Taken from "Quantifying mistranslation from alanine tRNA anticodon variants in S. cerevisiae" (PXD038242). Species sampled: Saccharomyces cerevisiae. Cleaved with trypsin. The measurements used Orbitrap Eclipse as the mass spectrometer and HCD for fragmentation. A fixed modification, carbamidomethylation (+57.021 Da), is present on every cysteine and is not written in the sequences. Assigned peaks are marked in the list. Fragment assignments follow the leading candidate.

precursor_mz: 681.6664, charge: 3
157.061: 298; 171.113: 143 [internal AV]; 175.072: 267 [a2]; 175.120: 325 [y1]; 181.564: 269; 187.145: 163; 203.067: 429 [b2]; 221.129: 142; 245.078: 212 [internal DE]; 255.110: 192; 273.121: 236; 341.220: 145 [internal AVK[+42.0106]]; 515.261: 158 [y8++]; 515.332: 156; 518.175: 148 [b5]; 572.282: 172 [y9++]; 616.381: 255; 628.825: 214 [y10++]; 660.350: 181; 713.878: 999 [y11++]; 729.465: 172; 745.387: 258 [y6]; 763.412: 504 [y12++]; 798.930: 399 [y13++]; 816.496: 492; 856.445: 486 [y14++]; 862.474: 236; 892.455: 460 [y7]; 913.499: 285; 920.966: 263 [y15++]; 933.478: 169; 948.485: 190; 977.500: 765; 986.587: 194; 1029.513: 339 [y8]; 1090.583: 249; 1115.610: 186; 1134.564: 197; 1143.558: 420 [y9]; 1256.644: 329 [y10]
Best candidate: SDEDAVK[+42.0106]LNHFEQAIER, firm, 99%
Mods: acetylation on K7
Molecular formula: C87H135N25O32
Calculated monoisotopic mass: 2041.9705 Da
Mass error: +3.4 ppm
Share of listed intensity explained: 57%
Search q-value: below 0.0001
Protein's organism: Saccharomyces cerevisiae
Neutral mass: 2041.977 Da
Residues the ladder does not order: S1-D2, E12-E16